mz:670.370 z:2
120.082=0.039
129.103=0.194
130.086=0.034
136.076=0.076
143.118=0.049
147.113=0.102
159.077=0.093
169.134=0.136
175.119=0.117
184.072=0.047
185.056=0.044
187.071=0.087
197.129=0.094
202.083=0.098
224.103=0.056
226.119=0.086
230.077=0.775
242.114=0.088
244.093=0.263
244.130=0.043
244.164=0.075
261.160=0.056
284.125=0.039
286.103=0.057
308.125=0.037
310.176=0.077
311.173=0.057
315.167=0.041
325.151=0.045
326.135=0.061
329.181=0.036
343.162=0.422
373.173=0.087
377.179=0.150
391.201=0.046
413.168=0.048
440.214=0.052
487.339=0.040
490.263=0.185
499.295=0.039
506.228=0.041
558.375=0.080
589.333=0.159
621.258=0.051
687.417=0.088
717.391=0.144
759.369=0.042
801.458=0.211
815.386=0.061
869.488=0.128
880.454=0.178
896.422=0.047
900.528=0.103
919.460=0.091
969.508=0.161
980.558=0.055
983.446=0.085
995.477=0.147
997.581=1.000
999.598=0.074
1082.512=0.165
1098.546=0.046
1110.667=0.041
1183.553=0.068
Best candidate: NDLPVNEAAIRK (0.99)
Calculated monoisotopic mass: 1338.7256 Da
Matched intensity: 54%
Bond coverage: 8 of 11
Source protein: Mitochondrial fission regulator 2 (MTFR2, Q6P444)
Protein's organism: Homo sapiens
Fragment assignments: {"y1": 147.113, "y4": 487.339, "y5": 558.375, "y6": 687.417, "y7": 801.458, "y8": 900.528, "y9": 997.581, "y9 2+": 499.295, "y10": 1110.667, "b2": 230.077, "b3": 343.162, "b4": 440.214, "y1-H2O": 129.103, "y1-NH3": 130.086, "y9-NH3": 980.558, "b3-H2O": 325.151, "b3-NH3": 326.135, "a2": 202.083, "a3": 315.167, "int. PV-CO": 169.134, "int. PV": 197.129, "int. NE": 244.093, "int. PVN": 311.173}

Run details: Source organism: Homo sapiens. Conditions of this sample: strain: HEK293T; material: cells; method: Q Exactive, data-dependent MS/MS. The sample was digested using trypsin. Fragmentation type: HCD.